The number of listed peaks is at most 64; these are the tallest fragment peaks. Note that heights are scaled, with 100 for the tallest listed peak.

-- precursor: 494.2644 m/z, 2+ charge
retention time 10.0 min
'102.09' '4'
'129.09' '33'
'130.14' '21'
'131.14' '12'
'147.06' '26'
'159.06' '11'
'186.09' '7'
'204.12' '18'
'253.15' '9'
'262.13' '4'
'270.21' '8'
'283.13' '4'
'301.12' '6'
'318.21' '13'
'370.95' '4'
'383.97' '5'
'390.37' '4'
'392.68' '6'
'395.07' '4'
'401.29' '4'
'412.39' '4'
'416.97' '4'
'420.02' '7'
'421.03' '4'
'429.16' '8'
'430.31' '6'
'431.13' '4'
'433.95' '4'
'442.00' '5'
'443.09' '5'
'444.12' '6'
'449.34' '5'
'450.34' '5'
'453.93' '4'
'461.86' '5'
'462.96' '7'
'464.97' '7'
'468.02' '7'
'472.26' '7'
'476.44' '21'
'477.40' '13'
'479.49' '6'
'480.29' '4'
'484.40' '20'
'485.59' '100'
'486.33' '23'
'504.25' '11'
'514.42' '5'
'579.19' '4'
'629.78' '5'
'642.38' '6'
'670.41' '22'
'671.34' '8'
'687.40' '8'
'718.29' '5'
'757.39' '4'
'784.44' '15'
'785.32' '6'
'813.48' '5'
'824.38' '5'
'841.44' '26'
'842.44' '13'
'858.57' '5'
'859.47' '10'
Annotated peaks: 147.06: y1 +K | 204.12: y2 +G | 318.21: y3 +N | 504.25: y5 +GE | 718.29: y7 +VD | 270.21: b2 +IR | 484.40: b4 +VD | 670.41: b6 +GE | 784.44: b7 +N | 841.44: b8 +G | 129.09: y1-18 | 253.15: b2-17 | 824.38: b8-17 | 642.38: a6 | 813.48: a8 | 485.59: precursor-18^2 | 671.34: b6 iso1 | 785.32: b7 iso1 | 842.44: b8 iso1
Best candidate: IRVDGENGK - 99%
Mods: none
Elemental formula: C40H70N14O15
Theoretical neutral mass: 986.5145 Da
Explained intensity: 53%
Residues whose order the peaks leave open: I1-R2, V3-D4, G5-E6

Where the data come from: The sample: organism: Ruminiclostridium cellulolyticum + Desulfovibrio vulgaris + Methanospirillum hungatei + Methanosaeta concilii; strain: H10 + Hildenborough + JF-1 + GP6; material: cells (quad-culture cell pellet); medium: modified VM medium with 10 g/L cellulose. enzyme=trypsin. Fragment spectra were generated by HCD and measured on LTQ Orbitrap Elite. MS2 resolution: low (0.5 m/z tolerance).